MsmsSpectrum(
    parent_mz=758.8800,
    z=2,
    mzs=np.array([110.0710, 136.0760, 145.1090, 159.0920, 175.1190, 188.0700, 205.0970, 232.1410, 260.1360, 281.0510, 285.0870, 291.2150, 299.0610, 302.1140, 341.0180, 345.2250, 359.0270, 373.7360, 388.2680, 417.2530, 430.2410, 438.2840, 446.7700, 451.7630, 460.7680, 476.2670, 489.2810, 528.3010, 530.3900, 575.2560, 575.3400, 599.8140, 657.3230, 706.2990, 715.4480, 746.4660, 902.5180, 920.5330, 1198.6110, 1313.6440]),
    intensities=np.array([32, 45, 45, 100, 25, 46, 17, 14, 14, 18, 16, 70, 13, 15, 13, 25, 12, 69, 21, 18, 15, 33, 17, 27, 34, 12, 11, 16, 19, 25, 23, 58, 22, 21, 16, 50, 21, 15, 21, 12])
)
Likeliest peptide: [iTRAQ4plex]-DWEMHVHFK[iTRAQ4plex] (firm)
Modifications: an iTRAQ 4-plex tag on the N-terminus and an iTRAQ 4-plex tag on K9; Chemical formula: C65[13C]6H101N17[15N]2O16S; Calculated mass: 1515.7536 Da; Precursor mass error: -5.4 ppm; Bond coverage: 6 of 8; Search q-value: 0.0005; Protein: Vesicular integral-membrane protein VIP36 (Lman2, Q9DBH5); Stretches of unproven order: W2-E3, H5-V6
Fragment matches: 110.0710 = immonium H | 145.1090 = whole tag | 159.0920 = immonium W | 232.1410 = a1 | 260.1360 = b1 | 291.2150 = y1 | 438.2840 = y2 | 575.2560 = b3 | 575.3400 = y3 | 706.2990 = b4

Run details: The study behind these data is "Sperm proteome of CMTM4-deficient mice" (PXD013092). This sample is of Mus musculus origin. Conditions of this sample: material: sperm; itraq mix: Cmtm4 knockout and wild type. Digestion was done with trypsin. Instrument = Q Exactive.